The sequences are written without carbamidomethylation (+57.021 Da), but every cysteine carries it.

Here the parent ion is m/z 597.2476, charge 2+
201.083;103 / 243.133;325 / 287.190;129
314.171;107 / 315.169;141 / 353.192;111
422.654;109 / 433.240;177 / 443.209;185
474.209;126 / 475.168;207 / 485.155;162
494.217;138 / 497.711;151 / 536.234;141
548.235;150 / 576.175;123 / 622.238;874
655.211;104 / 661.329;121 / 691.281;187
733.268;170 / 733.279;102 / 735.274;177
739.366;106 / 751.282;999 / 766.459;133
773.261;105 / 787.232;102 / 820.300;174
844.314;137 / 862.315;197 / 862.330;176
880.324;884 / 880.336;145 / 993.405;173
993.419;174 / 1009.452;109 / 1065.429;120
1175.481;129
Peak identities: {"475.168": "y3", "622.238": "y4", "751.282": "y5", "880.324": "y6", "993.405": "y7", "201.083": "b2", "314.171": "b3", "443.209": "b4", "733.268": "y5-H2O", "862.315": "y6-H2O", "243.133": "internal-LE"}
Matches:
1. EALEEFY[Phospho]GR (prob. 99%)
Mods: phosphorylation on Y7
Chemical formula: C50H73N12O20P
Calculated mass: 1192.4802 Da
Bonds covered: 5 of 8
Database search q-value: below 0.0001
From protein: Diphthine methyl ester synthase (DPH5, Q9H2P9)
Protein positions: 43-51
Taxon: Homo sapiens
Precursor neutral mass: 1192.481 Da

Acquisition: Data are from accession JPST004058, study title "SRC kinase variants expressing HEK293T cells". In terms of species, the sample is from Homo sapiens. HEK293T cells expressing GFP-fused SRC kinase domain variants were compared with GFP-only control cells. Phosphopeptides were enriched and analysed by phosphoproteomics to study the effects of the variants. The sample: strain: HEK293T; material: cell lysate; extract: TiO2 phosphopeptide enrichment. Proteins were proteolysed with trypsin.